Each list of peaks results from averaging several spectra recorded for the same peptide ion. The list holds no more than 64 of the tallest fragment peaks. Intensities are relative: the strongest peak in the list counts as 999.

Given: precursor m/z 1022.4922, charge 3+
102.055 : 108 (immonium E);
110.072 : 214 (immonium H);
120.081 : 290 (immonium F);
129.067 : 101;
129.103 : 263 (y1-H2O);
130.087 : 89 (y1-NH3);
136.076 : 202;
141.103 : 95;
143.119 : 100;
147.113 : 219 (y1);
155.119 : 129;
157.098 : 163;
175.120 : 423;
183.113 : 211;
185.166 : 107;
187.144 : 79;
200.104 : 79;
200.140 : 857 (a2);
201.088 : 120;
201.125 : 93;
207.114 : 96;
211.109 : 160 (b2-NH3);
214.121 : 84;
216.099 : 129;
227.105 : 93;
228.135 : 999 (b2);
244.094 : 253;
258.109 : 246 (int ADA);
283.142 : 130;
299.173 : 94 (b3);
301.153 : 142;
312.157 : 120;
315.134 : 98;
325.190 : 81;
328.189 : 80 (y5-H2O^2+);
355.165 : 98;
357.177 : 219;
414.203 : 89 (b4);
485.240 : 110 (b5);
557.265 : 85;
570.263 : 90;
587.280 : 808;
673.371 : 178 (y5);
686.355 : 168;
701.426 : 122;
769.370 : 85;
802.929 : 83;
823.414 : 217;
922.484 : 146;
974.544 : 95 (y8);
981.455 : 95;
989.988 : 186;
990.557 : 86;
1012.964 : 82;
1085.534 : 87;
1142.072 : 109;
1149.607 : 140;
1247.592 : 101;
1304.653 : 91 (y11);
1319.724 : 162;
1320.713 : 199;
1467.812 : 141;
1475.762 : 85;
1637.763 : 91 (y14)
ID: NIADAVN[Deamidated]SVLTDTIADM[Oxidation]SQDTSIHEFIK
Match probability: 90%
Alternatives: none
Mods: deamidation on N7 and oxidation on M17
Molecular formula: C130H209N33O50S
From protein: Uncharacterized lipoprotein YajG (yajG, P0ADA5)
Organism: Escherichia coli
Looks chimeric with: LNEAEQVLDMFGDHFGLNIVHVPAEDR, charge 3, m/z 1022.50; its peaks: 175.12 -> y1; 357.18 -> b3; 557.27 -> b5; 587.28 -> y5; 686.36 -> y6; 823.41 -> y7; 922.48 -> y8; 1149.61 -> y10; 1319.72 -> y12

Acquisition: Organism: Escherichia coli. Fragmented by HCD.